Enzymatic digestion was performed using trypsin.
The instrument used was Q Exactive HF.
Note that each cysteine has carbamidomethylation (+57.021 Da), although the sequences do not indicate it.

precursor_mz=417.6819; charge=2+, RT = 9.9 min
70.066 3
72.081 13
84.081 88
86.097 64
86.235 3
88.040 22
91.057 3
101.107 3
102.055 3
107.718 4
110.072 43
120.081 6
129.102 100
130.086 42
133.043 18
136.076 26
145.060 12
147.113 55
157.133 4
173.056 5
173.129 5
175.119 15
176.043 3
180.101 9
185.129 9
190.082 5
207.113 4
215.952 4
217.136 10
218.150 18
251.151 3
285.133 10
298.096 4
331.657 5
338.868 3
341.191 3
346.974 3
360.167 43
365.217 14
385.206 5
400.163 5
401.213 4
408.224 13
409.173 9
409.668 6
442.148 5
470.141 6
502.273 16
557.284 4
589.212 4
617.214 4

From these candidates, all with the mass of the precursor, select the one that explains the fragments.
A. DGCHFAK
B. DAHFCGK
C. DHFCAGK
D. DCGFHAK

DGCHFAK (A).

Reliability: 0.99
Fragment ions: 84.081 is imm K-NH3 | 88.040 is a1 | 101.107 is imm K | 110.072 is imm H | 120.081 is imm F | 129.102 is y1-H2O | 130.086 is y1-NH3 | 133.043 is imm C(cam) | 145.060 is a2 | 147.113 is y1 | 173.056 is b2 | 218.150 is y2 | 331.657 is y5²⁺ | 360.167 is y6²⁺ | 365.217 is y3 | 409.173 is prec-NH3²⁺ | 442.148 is a4 | 470.141 is b4 | 502.273 is y4 | 617.214 is b5